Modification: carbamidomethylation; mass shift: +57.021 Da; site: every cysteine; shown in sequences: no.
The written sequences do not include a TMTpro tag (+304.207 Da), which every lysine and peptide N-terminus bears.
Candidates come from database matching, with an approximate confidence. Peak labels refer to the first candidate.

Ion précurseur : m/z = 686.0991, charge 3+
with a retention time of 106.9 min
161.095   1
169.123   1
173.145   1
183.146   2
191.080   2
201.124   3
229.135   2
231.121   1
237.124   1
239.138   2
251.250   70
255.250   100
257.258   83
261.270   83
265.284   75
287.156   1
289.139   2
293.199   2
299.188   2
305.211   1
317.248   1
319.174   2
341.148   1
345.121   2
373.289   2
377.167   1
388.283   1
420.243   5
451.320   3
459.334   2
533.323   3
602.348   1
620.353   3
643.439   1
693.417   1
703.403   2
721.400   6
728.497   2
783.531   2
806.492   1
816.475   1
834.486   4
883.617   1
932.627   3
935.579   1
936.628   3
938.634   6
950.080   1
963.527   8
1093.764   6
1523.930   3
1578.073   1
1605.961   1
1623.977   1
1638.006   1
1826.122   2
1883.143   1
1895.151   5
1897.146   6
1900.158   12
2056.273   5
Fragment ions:
305.211  whole tag
420.243  b1
451.320  y1
533.323  b2
602.348  b3-H2O
620.353  b3
721.400  b4
806.492  a5
816.475  b5-H2O
834.486  b5
883.617  y2
963.527  b6
1093.764  y4
1605.961  b9
2056.273  prec
Possible peptides:
  DISTLEPLKK, probability 55%
  DLSTIEPLKK, probability 30%
Leucine and isoleucine cannot be told apart here.
Observed mass: 2055.275 Da

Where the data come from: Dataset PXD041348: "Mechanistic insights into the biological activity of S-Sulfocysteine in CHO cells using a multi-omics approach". The sample was prepared from Cricetulus griseus. Experimental condition: run type: fraction series; strain: CHO-K1 GS; material: cells; extract: tryptic peptides, high pH reversed-phase fraction; fraction: fraction 3. The protease here was trypsin. Measured on timsTOF Pro.